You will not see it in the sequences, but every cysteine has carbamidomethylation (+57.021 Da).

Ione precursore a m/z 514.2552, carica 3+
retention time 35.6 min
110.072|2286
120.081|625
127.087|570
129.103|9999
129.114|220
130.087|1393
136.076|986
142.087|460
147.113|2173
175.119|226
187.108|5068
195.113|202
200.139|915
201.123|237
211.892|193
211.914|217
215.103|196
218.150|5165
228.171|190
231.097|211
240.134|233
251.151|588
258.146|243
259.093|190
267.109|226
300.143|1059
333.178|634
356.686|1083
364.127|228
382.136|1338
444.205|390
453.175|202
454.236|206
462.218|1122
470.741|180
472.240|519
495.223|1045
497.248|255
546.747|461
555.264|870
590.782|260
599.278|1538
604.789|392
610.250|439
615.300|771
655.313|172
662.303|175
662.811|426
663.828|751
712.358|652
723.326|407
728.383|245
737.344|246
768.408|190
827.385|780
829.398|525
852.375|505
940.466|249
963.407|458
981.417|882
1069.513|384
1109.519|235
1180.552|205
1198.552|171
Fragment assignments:
mz,ion
110.072,imm. H
129.103,y1-H2O
130.087,y1-NH3
147.113,y1
187.108,a2
200.139,y2-H2O
201.123,y2-NH3
215.103,b2
218.150,y2
228.171,int. VK
231.097,int. EE-CO
240.134,int. KE-H2O
251.151,int. LH
258.146,int. KE
259.093,int. EE
267.109,int. HE
300.143,y5++
333.178,y3
356.686,y6++
364.127,int. HED-H2O
382.136,int. HED
444.205,y4-H2O
453.175,int. HEDA
454.236,b4-H2O
462.218,y4
470.741,y8++
472.240,b4
495.223,int. DLHE
590.782,y10-H2O++
599.278,y5
604.789,b10++
655.313,y11-NH3++
662.303,b11++
663.828,y11++
712.358,y6
827.385,y7
829.398,b7
940.466,y8
1069.513,y9
1180.552,y10-H2O
1198.552,y10
Call: DVKEELDLHEDAK
Match confidence: low, 50%
Also possible: DVKEEIDLHEDAK [low, 50%]
The I/L forms fit the peaks equally well.
Observed mass: 1539.744 Da

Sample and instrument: The material is from Clostridioides difficile 630. Experimental condition: strain: 630; material: spores; extract: total spore proteins, urea 8 M. The peptides result from digestion with trypsin. The instrument in this experiment was Q Exactive HF; ions were fragmented by HCD.